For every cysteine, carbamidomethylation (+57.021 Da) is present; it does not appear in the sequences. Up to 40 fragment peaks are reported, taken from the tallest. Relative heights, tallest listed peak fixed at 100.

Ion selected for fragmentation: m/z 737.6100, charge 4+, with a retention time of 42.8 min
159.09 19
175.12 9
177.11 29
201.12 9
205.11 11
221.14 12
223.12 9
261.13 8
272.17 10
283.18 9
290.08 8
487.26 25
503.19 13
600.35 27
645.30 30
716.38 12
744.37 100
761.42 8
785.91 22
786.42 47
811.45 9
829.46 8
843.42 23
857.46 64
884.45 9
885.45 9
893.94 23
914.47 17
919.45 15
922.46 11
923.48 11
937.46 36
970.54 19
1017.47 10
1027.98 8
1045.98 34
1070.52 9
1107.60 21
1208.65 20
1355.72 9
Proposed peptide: KINCEVIGCSTDSQFTHLAWINTPR
ID confidence: firm, 99%
PTMs: only the fixed ones | Formula: C127H199N37O40S2 | Theoretical neutral mass: 2946.4116 Da | Mass error: -0.3 ppm | Share of listed intensity explained: 78% | Bonds covered: 18 of 24 | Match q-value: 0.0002
Peaks accounted for:
ion	m/z
y1+	175.12
y2+	272.17
y4+	487.26
y5+	600.35
y6+	786.42
y8+	970.54
y9+	1107.60
y10+	1208.65
y11+	1355.72
y13++	785.91
y14++	843.42
y15++	893.94
y16++	937.46
y17++	1017.47
b5+	645.30
b6+	744.37
b7+	857.46
b8+	914.47
b18++	1045.98
a6+	716.38
a7+	829.46
CE internal	290.08
NCEV internal	503.19
immonium W	159.09

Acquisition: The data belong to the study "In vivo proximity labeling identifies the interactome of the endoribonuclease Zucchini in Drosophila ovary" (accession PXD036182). Sample: Drosophila melanogaster. TurboID proximity labeling in Drosophila ovaries was used to map the proximal proteome of the piRNA biogenesis endoribonuclease Zucchini (Zuc). Biotinylated peptides from ovaries expressing Zuc-TurboID were compared with a control TurboID construct, here a nuclear export signal (NES) TurboID. Ovaries lysed in SDS, acetone precipitated, urea denatured, reduced, alkylated, trypsin digested; biotinylated peptides enriched on streptavidin beads and eluted with acetonitrile/TFA; label-free LC-MS/MS on Orbitrap Eclipse. Sample conditions: material: ovary; extract: streptavidin-enriched biotinylated peptides. enzyme=trypsin. The mass spectrometer used was Orbitrap Eclipse, with HCD as the fragmentation method.